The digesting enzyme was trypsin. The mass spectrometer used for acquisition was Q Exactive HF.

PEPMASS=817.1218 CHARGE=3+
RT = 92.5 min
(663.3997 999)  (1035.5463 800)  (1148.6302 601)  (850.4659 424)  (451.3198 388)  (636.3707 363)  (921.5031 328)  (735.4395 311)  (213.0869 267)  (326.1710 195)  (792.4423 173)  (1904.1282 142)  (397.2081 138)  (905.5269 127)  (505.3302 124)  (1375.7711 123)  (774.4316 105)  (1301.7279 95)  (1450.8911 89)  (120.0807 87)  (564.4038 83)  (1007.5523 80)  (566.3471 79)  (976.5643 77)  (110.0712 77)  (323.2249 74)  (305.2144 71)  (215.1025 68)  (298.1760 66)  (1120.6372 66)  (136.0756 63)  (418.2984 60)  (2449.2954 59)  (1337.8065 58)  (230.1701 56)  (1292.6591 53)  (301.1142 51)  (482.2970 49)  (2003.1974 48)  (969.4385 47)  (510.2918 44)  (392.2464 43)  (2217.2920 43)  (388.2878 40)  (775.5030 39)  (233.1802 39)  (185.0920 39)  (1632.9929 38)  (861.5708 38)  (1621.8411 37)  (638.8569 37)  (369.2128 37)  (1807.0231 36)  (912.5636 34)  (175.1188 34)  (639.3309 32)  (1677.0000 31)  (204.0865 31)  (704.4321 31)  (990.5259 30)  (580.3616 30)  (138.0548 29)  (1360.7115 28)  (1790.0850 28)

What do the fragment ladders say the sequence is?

The precursor m/z of 817.1218 at charge 3+ translates to a neutral mass of 2448.344 Da.

y series, C-terminal end first, starting from the mass of water plus a proton (19.018):
y1 451.3198: +432.3020 = K(+304.21)
y2 566.3471: +115.0273 = D
y3 663.3997: +97.0526 = P
y4 792.4423: +129.0426 = E
y5 905.5269: +113.0846 = L/I
y6 976.5643: +71.0374 = A
y(n) 1301.7279: +325.1636 = a stretch that the mass alone does not identify
The last y ion falls 1147.62 short of MH+, which corresponds to a stretch that the mass alone does not identify

b series, N-terminal end first, starting from the mass of a proton (1.007):
b1 392.2464: +391.2391 = S with the terminal +304.21
b2 505.3302: +113.0838 = L/I
b3 636.3707: +131.0405 = M
b4 735.4395: +99.0688 = V
b5 850.4659: +115.0264 = D
b6 921.5031: +71.0372 = A
b7 1035.5463: +114.0432 = N
b8 1148.6302: +113.0839 = L/I
b10 1360.7115: +212.0813 = maybe D + P; order not shown

Across the two ladders, b 1360.7115 to the complement of y 976.5643: 113.08 = L/I

These singly charged ions give only part of the sequence: (tmtpro)-SLMVDANL(212.0813 Da)LALEPDK(tmtpro). L is written for L/I.

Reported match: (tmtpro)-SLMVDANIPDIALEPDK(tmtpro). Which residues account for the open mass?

PD accounts for the 212.0813 gap (calc. 212.080).
Total: 2448.343 Da calculated, 2448.344 Da from the precursor.

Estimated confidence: firm
Identified fragments:
* 451.3198 = y1
* 566.3471 = y2
* 663.3997 = y3
* 792.4423 = y4
* 905.5269 = y5
* 976.5643 = y6
* 1301.7279 = y9
* 392.2464 = b1
* 505.3302 = b2
* 636.3707 = b3
* 735.4395 = b4
* 850.4659 = b5
* 921.5031 = b6
* 1035.5463 = b7
* 1148.6302 = b8
* 1360.7115 = b10
* 774.4316 = y4-H2O
* 1007.5523 = a7
* 1120.6372 = a8
* 185.0920 = internal-PD-CO
* 213.0869 = internal-PD
* 215.1025 = internal-VD
* 301.1142 = internal-DAN
* 326.1710 = internal-IPD
* 397.2081 = internal-PDIA
* 510.2918 = internal-PDIAL
* 639.3309 = internal-PDIALE
* 305.2144 = intact tag